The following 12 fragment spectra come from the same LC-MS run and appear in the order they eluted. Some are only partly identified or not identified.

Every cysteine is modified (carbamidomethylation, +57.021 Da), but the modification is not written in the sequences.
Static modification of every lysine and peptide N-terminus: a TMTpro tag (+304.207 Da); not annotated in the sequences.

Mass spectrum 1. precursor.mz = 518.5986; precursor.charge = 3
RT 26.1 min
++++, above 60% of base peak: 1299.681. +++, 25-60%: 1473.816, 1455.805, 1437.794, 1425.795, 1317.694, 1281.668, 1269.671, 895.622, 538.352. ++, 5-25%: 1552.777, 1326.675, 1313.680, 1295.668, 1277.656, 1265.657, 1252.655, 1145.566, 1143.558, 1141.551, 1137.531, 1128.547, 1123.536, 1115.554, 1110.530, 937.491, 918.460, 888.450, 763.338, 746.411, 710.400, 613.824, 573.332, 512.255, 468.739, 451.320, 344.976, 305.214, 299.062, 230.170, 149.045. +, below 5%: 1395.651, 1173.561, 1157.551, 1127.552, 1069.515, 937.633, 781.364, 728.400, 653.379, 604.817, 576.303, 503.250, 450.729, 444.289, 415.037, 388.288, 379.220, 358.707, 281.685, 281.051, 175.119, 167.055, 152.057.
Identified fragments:
305.214 → cleaved tag
451.320 → y1
503.250 → b7-H3PO4++
538.352 → y2
573.332 → b2-NH3
653.379 → y3
710.400 → y4
746.411 → b4-H3PO4
918.460 → b6-H3PO4
Candidate sequences:
1. RESS(+79.97)GDSK, probability 65%
2. RES(+79.97)SGDSK, probability 25%
Observed mass: 1552.774 Da

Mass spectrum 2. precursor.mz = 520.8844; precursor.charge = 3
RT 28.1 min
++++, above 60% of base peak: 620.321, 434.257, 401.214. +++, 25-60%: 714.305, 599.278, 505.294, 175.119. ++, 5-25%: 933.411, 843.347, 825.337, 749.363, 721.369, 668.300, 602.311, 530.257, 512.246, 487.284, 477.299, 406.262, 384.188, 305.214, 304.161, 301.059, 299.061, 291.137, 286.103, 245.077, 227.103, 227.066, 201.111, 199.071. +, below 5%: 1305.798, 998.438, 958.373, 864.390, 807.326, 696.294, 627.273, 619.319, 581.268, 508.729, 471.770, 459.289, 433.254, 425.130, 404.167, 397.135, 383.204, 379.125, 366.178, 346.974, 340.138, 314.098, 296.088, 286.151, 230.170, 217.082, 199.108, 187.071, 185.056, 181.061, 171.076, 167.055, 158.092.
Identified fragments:
158.092 → y1-NH3
175.119 → y1
187.071 → internal AD
199.108 → internal EP-CO
201.111 → y3++
217.082 → internal DE-CO
227.066 → internal DE-H2O
227.103 → internal EP
245.077 → internal DE
286.151 → y2-H2O
304.161 → y2
305.214 → cleaved tag
383.204 → y3-H2O
384.188 → y3-NH3
401.214 → y3
406.262 → a1
434.257 → b1
477.299 → a2
487.284 → b2-H2O
505.294 → b2
512.246 → y4-H2O
530.257 → y4
599.278 → y5-H3PO4
602.311 → b3-H2O
620.321 → b3
714.305 → y6-H3PO4
721.369 → a4
749.363 → b4
843.347 → y7-H3PO4
864.390 → b5
933.411 → b6-H3PO4
958.373 → y8-H3PO4
Candidate sequences:
1. EADEDS(+79.97)EPER, probability 99%
Matched intensity: 78%
Observed mass: 1559.631 Da

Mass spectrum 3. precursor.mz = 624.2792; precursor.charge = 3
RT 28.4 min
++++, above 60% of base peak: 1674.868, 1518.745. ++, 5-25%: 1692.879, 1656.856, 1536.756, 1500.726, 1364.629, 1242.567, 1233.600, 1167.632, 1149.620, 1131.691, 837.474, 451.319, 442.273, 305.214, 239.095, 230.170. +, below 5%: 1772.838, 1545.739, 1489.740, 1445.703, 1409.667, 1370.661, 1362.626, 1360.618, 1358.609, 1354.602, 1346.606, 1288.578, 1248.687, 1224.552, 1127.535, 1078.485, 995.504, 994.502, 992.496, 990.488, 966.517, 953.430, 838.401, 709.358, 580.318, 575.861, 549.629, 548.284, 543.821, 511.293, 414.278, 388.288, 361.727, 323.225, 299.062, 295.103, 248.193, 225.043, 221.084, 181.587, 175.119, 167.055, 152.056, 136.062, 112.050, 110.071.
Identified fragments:
110.071 → imm(H)
305.214 → cleaved tag
361.727 → y3++
414.278 → a1
442.273 → b1
451.319 → y1
511.293 → b2-H3PO4
548.284 → y6++
837.474 → y4
966.517 → y5
Candidate sequences:
1. HS(+79.97)S(+79.97)EEDRDK, probability 90%
Matched intensity: 9%
Observed mass: 1869.816 Da

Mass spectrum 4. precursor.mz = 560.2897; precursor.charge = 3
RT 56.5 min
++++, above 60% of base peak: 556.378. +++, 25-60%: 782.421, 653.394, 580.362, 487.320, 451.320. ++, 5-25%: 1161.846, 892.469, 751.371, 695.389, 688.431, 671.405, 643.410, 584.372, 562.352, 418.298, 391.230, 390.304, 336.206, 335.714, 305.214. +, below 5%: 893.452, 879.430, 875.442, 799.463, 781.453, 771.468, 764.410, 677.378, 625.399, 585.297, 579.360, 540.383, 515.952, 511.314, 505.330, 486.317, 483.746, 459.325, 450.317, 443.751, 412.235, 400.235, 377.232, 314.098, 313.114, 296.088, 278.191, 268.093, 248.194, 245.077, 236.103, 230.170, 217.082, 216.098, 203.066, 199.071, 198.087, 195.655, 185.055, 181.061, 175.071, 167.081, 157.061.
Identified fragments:
175.071 → internal SD-CO
185.055 → internal SD-H2O
198.087 → internal SQ-H2O
203.066 → internal SD
216.098 → internal SQ
217.082 → internal DE-CO
245.077 → internal DE
305.214 → cleaved tag
390.304 → a1
418.298 → b1
451.320 → y1
487.320 → b2-H3PO4
562.352 → y2-H2O
580.362 → y2
584.372 → b3-H3PO4
585.297 → b2
671.405 → b4-H3PO4
677.378 → y3-H2O
695.389 → y3
751.371 → b4-H2O
764.410 → y4-H2O
782.421 → y4
799.463 → b5-H3PO4
879.430 → b5-H2O
892.469 → y5-H2O
893.452 → y5-NH3
Candidate sequences:
1. IS(+79.97)PSQSDEK, probability 99%
Matched intensity: 52%
Observed mass: 1677.847 Da

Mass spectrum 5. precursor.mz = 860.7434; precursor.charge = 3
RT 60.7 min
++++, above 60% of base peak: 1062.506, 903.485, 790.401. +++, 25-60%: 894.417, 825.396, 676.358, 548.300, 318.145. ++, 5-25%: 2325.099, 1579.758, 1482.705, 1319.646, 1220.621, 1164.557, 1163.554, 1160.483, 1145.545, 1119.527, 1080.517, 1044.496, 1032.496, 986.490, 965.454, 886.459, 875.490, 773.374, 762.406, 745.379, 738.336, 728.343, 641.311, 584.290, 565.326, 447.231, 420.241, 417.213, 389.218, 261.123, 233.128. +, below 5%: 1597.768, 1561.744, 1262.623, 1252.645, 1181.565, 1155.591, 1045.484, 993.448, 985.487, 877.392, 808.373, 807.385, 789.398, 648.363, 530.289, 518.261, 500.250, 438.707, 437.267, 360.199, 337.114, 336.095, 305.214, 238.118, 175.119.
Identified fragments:
175.119 → y1
233.128 → internal PY-CO
261.123 → internal PY
305.214 → cleaved tag
318.145 → internal PYG
336.095 → internal PAS(+79.97)
360.199 → y3
417.213 → internal PYGV
420.241 → b1
447.231 → y4
518.261 → internal PYGVT
530.289 → b2-H2O
548.300 → b2
584.290 → y5
641.311 → y6
648.363 → a3
676.358 → b3
728.343 → y7
762.406 → a4
773.374 → b4-NH3
790.401 → b4
807.385 → y8-H2O
808.373 → y8-NH3
825.396 → y8
875.490 → a5
886.459 → b5-NH3
894.417 → y9-H3PO4
903.485 → b5
965.454 → y10-H3PO4
1062.506 → y11-H3PO4
1160.483 → y11
1163.554 → y12-H3PO4
1164.557 → y12-H3PO4 M+1
1220.621 → b8
1262.623 → y13-H3PO4
1319.646 → y14-H3PO4
1482.705 → y15-H3PO4
1579.758 → y16-H3PO4
Candidate sequences:
1. DQQNLPYGVTPAS(+79.97)PSGHSQGR, probability 99%
Matched intensity: 83%
Observed mass: 2579.208 Da

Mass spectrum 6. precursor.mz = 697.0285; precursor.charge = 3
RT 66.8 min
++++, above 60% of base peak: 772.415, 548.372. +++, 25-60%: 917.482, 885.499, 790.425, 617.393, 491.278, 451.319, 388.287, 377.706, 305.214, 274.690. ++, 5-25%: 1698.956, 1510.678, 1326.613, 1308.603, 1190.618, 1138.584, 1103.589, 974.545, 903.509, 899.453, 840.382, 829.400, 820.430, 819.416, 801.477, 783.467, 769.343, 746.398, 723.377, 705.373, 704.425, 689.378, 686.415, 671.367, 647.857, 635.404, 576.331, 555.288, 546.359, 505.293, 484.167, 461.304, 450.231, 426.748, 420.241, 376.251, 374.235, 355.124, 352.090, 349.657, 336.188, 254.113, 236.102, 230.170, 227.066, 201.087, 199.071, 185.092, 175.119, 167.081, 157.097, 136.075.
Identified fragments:
157.097 → internal SP-CO
167.081 → internal SP-H2O
185.092 → internal SP
201.087 → internal AE
274.690 → y2++
305.214 → cleaved tag
352.090 → internal PSS(+79.97)
420.241 → b1
450.231 → y5++
451.319 → y1
491.278 → b2
548.372 → y2
617.393 → y3-H3PO4
671.367 → b4-H2O
689.378 → b4
704.425 → y4-H3PO4
772.415 → b5-H2O
790.425 → b5
801.477 → y5-H3PO4
885.499 → b6-H2O
899.453 → y5
903.509 → b6
974.545 → b7
1103.589 → b8
1190.618 → b9
Candidate sequences:
1. DAPTTLAESPSS(+79.97)PK, probability 50%
2. DAPTTLAESPS(+79.97)SPK, probability 45%
Observed mass: 2088.064 Da

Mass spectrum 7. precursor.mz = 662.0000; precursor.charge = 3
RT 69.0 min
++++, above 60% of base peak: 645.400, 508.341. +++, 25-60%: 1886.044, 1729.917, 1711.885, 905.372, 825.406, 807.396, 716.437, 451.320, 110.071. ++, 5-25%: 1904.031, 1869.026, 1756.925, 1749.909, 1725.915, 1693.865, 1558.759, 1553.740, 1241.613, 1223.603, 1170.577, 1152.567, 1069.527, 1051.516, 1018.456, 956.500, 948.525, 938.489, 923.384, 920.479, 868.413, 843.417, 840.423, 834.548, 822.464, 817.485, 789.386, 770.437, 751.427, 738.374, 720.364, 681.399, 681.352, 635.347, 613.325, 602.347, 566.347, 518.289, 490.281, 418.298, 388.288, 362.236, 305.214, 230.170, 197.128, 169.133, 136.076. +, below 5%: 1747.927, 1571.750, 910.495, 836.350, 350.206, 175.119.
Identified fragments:
110.071 → imm(H)
136.076 → imm(Y)
305.214 → cleaved tag
350.206 → y4-NH3++
362.236 → b1
451.320 → y1
508.341 → y2
518.289 → b3-H3PO4
645.400 → y3
681.352 → b4-H3PO4
716.437 → y4
738.374 → b5-H3PO4
817.485 → y5
825.406 → b6-H3PO4
836.350 → b5
905.372 → b6-H2O
923.384 → b6
938.489 → b7-H3PO4
948.525 → y6
1018.456 → b7-H2O
1069.527 → b8-H3PO4
1170.577 → b9-H3PO4
1241.613 → b10-H3PO4
Candidate sequences:
1. GSS(+79.97)YGSLMTAHGK, probability 60%
2. GS(+79.97)SYGSLMTAHGK, probability 40%
Observed mass: 1982.978 Da

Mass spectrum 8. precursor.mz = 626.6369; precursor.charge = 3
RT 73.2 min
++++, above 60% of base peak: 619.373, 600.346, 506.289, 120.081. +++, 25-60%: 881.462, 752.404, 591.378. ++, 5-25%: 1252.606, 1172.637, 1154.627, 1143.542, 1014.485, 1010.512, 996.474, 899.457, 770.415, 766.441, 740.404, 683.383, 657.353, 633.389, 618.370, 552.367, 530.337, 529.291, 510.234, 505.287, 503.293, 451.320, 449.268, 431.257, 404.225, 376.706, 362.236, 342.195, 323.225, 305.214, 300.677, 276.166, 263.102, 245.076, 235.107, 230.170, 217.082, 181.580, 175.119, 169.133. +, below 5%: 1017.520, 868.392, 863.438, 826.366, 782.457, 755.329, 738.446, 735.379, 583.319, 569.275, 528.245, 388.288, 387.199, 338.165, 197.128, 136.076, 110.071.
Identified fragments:
120.081 → imm(F)
169.133 → internal PV-CO
175.119 → y1
197.128 → internal PV
217.082 → internal ES
235.107 → internal FD-CO
245.076 → internal DE
263.102 → internal FD
276.166 → y2
300.677 → y5++
305.214 → cleaved tag
342.195 → y6-H3PO4++
362.236 → b1
387.199 → y3-NH3
404.225 → y3
431.257 → b2-H2O
449.268 → b2
503.293 → y4
506.289 → b3
583.319 → y5-NH3
591.378 → a4
600.346 → y5
619.373 → b4
683.383 → y6-H3PO4
738.446 → a5
766.441 → b5
770.415 → y7-H3PO4
868.392 → y7
881.462 → b6
899.457 → y8-H3PO4
1010.512 → b7
1014.485 → y9-H3PO4
Candidate sequences:
1. GSGIFDEST(+79.97)PVQTR, probability 98%
Matched intensity: 71%
Observed mass: 1876.889 Da

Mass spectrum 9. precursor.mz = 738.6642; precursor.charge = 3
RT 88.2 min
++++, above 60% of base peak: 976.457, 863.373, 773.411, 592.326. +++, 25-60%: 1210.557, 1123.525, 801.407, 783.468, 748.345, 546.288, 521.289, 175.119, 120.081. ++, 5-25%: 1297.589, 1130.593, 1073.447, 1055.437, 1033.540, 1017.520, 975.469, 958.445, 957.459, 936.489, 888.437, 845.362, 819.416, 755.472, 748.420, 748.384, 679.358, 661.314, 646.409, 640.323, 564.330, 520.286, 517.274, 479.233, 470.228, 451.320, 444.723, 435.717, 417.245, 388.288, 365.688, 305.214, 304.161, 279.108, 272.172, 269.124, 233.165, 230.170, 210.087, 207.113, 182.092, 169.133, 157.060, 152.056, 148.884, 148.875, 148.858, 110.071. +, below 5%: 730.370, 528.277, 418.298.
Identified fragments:
120.081 → imm(F)
175.119 → y1
304.161 → y2
305.214 → cleaved tag
417.245 → y3
521.289 → b2
528.277 → y4-H2O
546.288 → y4
564.330 → a3
592.326 → b3
661.314 → y5
679.358 → b4
748.345 → y6
748.384 → b5-H3PO4
819.416 → b6-H3PO4
845.362 → y7-H2O
863.373 → y7
958.445 → y8-H2O
976.457 → y8
1073.447 → b8-H2O
1123.525 → y9
1210.557 → y10
1297.589 → y11
Candidate sequences:
1. TDASS(+79.97)ASSFLDSDELER, probability 95%
Matched intensity: 55%
Observed mass: 2212.971 Da

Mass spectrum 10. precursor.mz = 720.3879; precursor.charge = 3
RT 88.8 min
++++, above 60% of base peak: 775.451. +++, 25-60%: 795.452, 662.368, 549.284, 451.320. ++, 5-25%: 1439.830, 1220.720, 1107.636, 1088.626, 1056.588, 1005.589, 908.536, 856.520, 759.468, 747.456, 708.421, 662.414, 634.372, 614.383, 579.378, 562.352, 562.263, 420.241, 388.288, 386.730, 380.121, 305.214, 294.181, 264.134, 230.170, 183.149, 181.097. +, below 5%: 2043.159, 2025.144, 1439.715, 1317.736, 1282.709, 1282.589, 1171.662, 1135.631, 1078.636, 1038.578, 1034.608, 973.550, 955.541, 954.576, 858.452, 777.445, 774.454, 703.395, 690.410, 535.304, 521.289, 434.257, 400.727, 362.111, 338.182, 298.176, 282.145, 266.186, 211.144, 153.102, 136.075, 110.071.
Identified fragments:
183.149 → internal LP-CO
211.144 → internal LP
298.176 → internal PIS
305.214 → cleaved tag
362.111 → internal PTT(+79.97)-H2O
380.121 → internal PTT(+79.97)
420.241 → b1
451.320 → y1
521.289 → a2
549.284 → b2
562.352 → y2-NH3
579.378 → y2
634.372 → a3
662.368 → b3
690.410 → y3-H2O
708.421 → y3
747.456 → a4
775.451 → b4
777.445 → y4-H2O
795.452 → y4
908.536 → y5
955.541 → b6-H2O
973.550 → b6
1005.589 → y6
1056.588 → b7-H3PO4
1088.626 → y7-H3PO4
Candidate sequences:
1. DEILPTT(+79.97)PISEQK, probability 99%
Matched intensity: 67%
Observed mass: 2158.142 Da

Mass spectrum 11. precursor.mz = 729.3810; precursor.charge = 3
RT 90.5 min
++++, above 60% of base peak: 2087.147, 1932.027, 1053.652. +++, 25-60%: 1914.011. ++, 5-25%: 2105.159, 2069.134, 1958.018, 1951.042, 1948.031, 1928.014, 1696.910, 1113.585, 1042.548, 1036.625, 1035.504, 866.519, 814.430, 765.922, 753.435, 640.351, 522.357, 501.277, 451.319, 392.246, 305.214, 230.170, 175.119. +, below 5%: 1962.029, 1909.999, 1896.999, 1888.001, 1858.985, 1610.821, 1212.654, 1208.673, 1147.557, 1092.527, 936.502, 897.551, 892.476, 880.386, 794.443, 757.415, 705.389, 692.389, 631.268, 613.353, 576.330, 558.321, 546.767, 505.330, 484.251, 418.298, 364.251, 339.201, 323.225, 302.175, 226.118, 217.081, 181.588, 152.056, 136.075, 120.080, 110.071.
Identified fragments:
120.080 → imm(F)
175.119 → y1
305.214 → cleaved tag
364.251 → a1
392.246 → b1
484.251 → y4-NH3
501.277 → y4
558.321 → b3-H3PO4
576.330 → y10-NH3++
613.353 → y11++
640.351 → y5-NH3
692.389 → y13++
705.389 → b4-H3PO4
753.435 → y6-NH3
757.415 → y14-NH3++
765.922 → y14++
794.443 → b13-H3PO4++
866.519 → y7-NH3
1035.504 → b8-H3PO4
1036.625 → y9-NH3
1053.652 → y9
1092.527 → b9-H3PO4
1208.673 → y11-NH3
1696.910 → y16-H3PO4
Candidate sequences:
1. SPS(+79.97)FGTGDGLLLRPQTR, probability 95%
Matched intensity: 33%
Observed mass: 2185.121 Da

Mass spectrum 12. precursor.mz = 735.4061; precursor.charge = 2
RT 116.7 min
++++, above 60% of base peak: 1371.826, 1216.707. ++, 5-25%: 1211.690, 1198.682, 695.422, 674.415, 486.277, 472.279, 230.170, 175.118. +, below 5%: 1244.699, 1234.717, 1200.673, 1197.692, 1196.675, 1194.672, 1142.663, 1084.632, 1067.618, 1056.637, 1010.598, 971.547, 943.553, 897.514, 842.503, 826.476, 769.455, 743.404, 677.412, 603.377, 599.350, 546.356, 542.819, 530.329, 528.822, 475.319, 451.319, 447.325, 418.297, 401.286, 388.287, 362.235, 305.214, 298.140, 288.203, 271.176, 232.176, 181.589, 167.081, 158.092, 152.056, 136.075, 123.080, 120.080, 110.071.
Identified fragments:
158.092 → y1-NH3
175.118 → y1
271.176 → y2-NH3
288.203 → y2
305.214 → cleaved tag
362.235 → b1
401.286 → y3
447.325 → a2
475.319 → b2
530.329 → y4
546.356 → b3
599.350 → y5-H3PO4
603.377 → b4
674.415 → b5
769.455 → y7-H3PO4
826.476 → y8-H3PO4
842.503 → b7-H3PO4
897.514 → y9-H3PO4
971.547 → b8-H3PO4
1010.598 → y10-H3PO4
1084.632 → b9-H3PO4
Candidate sequences:
1. GLAGAVS(+79.97)ELLR, probability 99%
Matched intensity: 17%
Observed mass: 1468.798 Da

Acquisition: Derived from Mus musculus. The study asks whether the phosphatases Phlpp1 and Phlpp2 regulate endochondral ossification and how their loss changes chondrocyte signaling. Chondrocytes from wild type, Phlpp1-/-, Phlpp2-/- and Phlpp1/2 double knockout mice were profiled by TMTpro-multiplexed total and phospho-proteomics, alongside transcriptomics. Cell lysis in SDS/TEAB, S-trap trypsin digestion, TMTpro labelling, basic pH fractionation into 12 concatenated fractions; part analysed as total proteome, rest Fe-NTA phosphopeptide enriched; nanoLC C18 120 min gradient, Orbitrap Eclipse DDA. Cleavage enzyme: trypsin.